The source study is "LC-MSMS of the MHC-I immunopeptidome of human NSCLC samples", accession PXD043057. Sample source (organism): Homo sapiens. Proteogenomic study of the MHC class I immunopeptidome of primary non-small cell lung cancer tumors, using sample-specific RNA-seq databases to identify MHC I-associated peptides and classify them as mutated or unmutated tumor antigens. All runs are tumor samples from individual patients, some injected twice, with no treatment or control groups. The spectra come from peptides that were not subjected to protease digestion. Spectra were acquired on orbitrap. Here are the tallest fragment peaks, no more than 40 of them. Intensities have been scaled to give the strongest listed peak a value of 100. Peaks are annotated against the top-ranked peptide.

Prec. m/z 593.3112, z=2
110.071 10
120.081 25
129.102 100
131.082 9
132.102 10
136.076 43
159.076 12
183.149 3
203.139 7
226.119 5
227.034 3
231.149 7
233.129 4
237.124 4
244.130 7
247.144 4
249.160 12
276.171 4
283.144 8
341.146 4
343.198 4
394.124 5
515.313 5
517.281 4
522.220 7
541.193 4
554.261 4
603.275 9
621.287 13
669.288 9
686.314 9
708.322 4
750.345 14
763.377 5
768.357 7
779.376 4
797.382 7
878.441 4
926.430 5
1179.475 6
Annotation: 120.081 = imm F | 132.102 = y1+ | 136.076 = imm Y | 203.139 = y2+ | 276.171 = b2+ | 343.198 = int. DKV | 394.124 = int. YDD | 522.220 = int. YDDK | 541.193 = int. FYDD | 554.261 = b4+ | 669.288 = b5+ | 779.376 = b6-H2O+ | 797.382 = b6+ | 878.441 = b7-H2O+
Best candidate: KFYDDKVSAL
Assignment confidence: 99%
Modifications: none; Formula: C55H84N12O17; Calculated mass: 1184.6077 Da; Mass error: +0.1 ppm; Intensity explained: 33%; Bond coverage: 6 of 9; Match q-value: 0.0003; From protein: Tensin-3 (TNS3, Q68CZ2); Residues: 142-151; Species: Homo sapiens; Order not shown by the fragments: K1-F2, Y3-D4, V7-S8